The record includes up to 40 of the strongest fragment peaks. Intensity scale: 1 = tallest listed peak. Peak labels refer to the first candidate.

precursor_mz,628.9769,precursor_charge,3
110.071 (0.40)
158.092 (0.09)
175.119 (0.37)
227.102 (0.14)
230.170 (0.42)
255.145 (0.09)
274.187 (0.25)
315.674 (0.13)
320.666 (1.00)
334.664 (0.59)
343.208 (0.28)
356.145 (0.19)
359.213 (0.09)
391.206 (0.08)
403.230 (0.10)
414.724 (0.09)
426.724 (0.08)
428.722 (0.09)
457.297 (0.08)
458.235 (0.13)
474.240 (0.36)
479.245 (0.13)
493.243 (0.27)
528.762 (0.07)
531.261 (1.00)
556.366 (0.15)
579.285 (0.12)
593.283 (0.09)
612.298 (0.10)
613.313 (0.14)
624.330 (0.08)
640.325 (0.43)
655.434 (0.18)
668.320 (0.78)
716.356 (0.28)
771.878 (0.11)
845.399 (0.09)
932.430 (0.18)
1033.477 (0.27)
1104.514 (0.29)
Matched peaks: 175.119 is y1, 274.187 is y2, 403.230 is y3, 716.356 is y6, 845.399 is y7, 932.430 is y8, 1033.477 is y9, 1104.514 is y10, 359.213 is b1, 474.240 is b2, 531.261 is b3, 668.320 is b4, 334.664 is b4^2+, 391.206 is b5^2+, 426.724 is b6^2+, 158.092 is y1-17, 612.298 is y5-17, 640.325 is a4, 227.102 is PE internal, 356.145 is PEE internal, 110.071 is H immonium, 230.170 is cleaved tag
Top hit: (tmt)-EN(deam)GHIATSESPEEVR (near certain)
Modified residues: a TMT 6/10/11-plex tag on the N-terminus and deamidation on N2
Intensity explained: 67%
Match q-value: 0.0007
Measured neutral mass: 1883.909 Da
Residues the ladder does not order: S10-E12

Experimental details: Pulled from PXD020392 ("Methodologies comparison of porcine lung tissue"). Sample organism: Sus scrofa domesticus. Lung proteins extracted by boiling in SDS/NP-40 lysis buffer, BCA and in-gel quantitation, TMT 11-plex labelling, peptide fractionation, Orbitrap LC-MS with MS2, SPS-MS3 or RTS-MS3 acquisition. Recorded for this sample: material: lung tissue; tmt mix: control and hydrogen sulfide inhalation lung samples; fraction: fraction 4. The digestion used trypsin. Instrument: Orbitrap Fusion Lumos; fragmentation: HCD.